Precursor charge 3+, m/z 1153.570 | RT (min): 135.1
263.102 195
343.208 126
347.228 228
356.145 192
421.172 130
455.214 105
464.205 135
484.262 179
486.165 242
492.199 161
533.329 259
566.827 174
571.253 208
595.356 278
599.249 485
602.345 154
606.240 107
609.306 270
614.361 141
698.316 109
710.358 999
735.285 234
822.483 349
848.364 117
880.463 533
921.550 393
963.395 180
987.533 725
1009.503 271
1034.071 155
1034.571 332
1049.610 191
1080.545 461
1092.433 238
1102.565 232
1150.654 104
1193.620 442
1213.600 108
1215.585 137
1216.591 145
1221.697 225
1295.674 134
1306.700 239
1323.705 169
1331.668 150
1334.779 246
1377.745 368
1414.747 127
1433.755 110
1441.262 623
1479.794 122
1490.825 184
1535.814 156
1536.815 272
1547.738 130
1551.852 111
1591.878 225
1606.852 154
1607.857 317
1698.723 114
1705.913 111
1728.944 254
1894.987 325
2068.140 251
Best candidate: SAFDSTMETMQYPQIHTIAIIAEGIPEAHTR, probability 0.90
Modified residues: none
Explained intensity: 33%
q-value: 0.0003
Peak labels: 484.262 [y4]; 710.358 [y6]; 880.463 [y8]; 1009.503 [y9]; 1080.545 [y10]; 1193.620 [y11]; 1306.700 [y12]; 1377.745 [y13]; 1490.825 [y14]; 1591.878 [y15]; 1728.944 [y16]; 1034.071 [y19^2]; 1295.674 [y23^2]; 421.172 [b4]; 1216.591 [b22-18^2]; 1034.571 [y19^2 13C]

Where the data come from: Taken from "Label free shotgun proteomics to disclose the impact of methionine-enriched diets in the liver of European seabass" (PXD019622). The material is from Dicentrarchus labrax. Conditions of this sample: material: liver; time: 85 days of feeding. Digested with trypsin. The spectra were recorded on Q Exactive.